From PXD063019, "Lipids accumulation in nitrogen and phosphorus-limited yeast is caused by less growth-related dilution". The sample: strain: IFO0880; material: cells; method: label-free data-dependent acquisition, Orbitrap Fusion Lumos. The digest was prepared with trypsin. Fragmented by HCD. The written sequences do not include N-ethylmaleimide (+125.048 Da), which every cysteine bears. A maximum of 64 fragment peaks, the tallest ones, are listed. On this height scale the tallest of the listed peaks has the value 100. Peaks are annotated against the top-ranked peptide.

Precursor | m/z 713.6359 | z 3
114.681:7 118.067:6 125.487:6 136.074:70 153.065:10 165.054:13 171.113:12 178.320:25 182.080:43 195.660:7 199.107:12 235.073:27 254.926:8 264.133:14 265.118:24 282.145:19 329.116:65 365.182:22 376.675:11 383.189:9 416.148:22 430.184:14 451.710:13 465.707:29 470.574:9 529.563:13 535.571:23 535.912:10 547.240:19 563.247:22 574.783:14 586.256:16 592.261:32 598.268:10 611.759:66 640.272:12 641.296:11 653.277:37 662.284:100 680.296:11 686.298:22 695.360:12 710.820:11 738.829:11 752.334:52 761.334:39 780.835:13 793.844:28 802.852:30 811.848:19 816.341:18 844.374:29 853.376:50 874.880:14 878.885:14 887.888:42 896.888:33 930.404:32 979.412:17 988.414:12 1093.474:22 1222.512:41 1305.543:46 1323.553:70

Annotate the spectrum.
Y immonium 136.074 | int. TP-CO 171.113 | y_1 182.080 | int. TP 199.107 | int. SM(ox) 235.073 | y_2-CH4SO 265.118 | y_2 329.116 | y_3 416.148 | b_8++ 430.184 | b_9++ 465.707 | b_10++ 547.240 | b_11++ 611.759 | b_12-H2O++ 653.277 | b_12++ 662.284 | b_14-H2O++ 752.334 | b_14++ 761.334 | b_15-H2O++ 802.852 | b_15++ 811.848 | y_7 816.341 | b_16-H2O++ 853.376 | b_17-H2O++ 896.888 | b_9 930.404 | b_18++ 979.412 | b_10 1093.474 | b_11 1222.512 | b_12-H2O 1305.543 | b_12 1323.553

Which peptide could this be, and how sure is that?
VDSPHGHEAYETPTTTSM(ox)Y
Posterior probability: 0.99